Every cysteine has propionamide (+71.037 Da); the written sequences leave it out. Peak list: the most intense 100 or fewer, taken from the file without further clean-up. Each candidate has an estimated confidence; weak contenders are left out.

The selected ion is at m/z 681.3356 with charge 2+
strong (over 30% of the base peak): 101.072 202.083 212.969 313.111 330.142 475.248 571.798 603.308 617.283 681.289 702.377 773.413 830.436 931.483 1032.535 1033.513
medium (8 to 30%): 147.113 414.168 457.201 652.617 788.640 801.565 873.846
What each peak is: y8 at 830.436, y10 at 1032.535, b2 at 202.083, y9 at 931.483, immonium Q at 101.072, y5 at 603.308, y6 at 702.377, y11-H2O^2+ at 571.798, y7 at 773.413, b3 at 330.142, y4 at 475.248, b3-NH3 at 313.111, int. VQDN at 457.201, y1 at 147.113
Match: SNQTTGAVQDNVK (prob. 0.99)
Modifications: none; Calculated mass: 1360.6583 Da; Bond coverage: 9 of 12; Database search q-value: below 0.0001; Species: Bos taurus

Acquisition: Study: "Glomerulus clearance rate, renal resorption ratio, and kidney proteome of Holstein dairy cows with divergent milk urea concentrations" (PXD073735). Sample: Bos taurus. Peptides were produced with trypsin as the protease. Mass spectrometer: Q Exactive HF.